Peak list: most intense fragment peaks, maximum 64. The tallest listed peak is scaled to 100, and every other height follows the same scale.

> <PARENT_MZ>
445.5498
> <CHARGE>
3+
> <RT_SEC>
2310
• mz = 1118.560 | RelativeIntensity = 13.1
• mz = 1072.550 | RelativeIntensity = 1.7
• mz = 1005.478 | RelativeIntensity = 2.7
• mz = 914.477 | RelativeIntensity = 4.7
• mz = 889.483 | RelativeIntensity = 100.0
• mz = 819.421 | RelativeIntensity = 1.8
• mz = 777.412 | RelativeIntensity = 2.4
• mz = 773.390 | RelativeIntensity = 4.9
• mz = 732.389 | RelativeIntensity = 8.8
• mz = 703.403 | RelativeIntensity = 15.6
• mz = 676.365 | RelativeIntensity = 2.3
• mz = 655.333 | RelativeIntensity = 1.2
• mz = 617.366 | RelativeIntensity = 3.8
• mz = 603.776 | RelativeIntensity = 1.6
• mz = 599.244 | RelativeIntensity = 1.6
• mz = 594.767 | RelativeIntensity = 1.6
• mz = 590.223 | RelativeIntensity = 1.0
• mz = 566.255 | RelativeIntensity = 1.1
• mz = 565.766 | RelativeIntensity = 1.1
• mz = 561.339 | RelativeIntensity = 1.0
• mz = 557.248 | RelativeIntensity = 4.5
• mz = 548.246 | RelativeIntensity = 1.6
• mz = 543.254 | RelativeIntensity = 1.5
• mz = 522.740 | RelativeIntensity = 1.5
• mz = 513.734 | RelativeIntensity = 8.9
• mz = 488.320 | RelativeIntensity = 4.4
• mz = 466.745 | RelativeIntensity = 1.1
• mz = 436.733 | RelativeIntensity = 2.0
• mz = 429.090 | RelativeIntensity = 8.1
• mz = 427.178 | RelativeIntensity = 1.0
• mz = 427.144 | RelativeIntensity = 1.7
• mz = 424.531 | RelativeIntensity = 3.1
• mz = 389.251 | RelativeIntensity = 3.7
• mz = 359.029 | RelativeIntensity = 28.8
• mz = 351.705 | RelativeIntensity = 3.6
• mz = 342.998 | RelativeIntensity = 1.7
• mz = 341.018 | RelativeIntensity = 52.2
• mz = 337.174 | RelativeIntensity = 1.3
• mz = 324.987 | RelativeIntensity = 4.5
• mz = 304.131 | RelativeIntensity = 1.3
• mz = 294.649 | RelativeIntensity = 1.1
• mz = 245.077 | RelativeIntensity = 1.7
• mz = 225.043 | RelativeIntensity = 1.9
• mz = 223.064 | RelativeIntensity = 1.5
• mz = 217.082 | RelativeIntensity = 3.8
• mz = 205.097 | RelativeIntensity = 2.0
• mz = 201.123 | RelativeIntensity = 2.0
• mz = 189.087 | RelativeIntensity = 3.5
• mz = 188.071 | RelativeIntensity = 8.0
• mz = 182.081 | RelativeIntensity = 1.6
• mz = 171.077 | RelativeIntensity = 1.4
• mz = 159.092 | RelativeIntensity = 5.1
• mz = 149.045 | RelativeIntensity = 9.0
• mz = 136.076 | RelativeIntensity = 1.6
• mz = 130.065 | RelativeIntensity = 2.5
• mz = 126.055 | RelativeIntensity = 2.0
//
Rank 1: SEIGREKSQDW (highly likely, 90%)
Modifications: none | Elemental formula: C56H87N17O21 | Calculated monoisotopic mass: 1333.6262 Da | Bonds covered: 3 of 10 | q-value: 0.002 | Order taken from the database: S1-E2, G4-D10
Ion assignments:
1118.56 → y9
159.09 → imm. W
217.08 → b2
189.09 → a2
1005.48 → y8
205.10 → y1

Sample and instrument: Species of origin: Homo sapiens. The sample: material: primary tumor tissue (large intestine); clinical group: colorectal adenocarcinoma; extract: HLA class I peptides (W6/32 immunoprecipitation). The peptides went into the measurement without being digested by a protease. The experiment used Orbitrap Ascend as its mass spectrometer.